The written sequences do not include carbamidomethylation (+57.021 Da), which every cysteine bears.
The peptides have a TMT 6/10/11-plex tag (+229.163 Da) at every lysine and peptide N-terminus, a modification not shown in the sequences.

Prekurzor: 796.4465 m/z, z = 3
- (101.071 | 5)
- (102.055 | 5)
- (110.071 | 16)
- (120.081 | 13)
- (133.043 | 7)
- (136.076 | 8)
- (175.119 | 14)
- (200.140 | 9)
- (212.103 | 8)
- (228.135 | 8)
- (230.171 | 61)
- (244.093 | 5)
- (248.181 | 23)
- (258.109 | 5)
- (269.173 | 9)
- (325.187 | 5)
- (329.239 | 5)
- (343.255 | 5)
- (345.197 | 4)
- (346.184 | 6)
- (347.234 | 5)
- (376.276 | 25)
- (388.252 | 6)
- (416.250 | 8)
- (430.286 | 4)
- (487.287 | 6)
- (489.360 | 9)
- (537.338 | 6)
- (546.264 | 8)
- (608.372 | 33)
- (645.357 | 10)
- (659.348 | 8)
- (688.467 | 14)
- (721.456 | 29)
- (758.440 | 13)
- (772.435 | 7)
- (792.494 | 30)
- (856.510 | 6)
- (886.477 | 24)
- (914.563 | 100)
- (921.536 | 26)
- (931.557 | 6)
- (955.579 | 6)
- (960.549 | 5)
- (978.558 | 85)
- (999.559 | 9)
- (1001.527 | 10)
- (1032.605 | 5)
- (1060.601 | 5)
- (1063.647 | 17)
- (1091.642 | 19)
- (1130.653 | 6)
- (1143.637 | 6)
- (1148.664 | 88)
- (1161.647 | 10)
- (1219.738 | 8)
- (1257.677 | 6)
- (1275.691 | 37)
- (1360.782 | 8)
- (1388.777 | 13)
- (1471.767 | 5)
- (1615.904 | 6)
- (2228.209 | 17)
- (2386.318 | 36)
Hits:
1) ERFSPLTTNLINLLAENGR 99%
Modified residues: only the fixed ones; Precursor error: +0.2 ppm; Backbone bonds with an ion: 10 of 18; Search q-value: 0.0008; Organism: Homo sapiens; Measured neutral mass: 2386.318 Da; Order not fixed by the main ion series: E1-T7, A15-E16, N17-G18
Fragment annotation:
Imm-E 102.055
Imm-F 120.081
y1 175.119
whole tag 230.171
y3 346.184
y5 546.264
b3-NH3 645.357
y6 659.348
y7 772.435
y8 886.477
b14(2+) 921.536
y9 999.559
a7 1032.605
b7 1060.601
b8-H2O 1143.637
b8 1161.647
b9-H2O 1257.677
b9 1275.691
a10 1360.782
b10 1388.777
b12 1615.904

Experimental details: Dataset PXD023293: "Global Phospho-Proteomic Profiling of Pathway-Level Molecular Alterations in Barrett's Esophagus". The specimen is from Homo sapiens. Conditions of this sample: material: esophageal biopsy; multiplexed: Barrett's esophagus, paired adjacent normal and non-Barrett's control biopsies. Proteins were cut into peptides with trypsin. MS instrument: Q Exactive HF-X. Charge deconvolution was applied to those fragments whose charge was readable.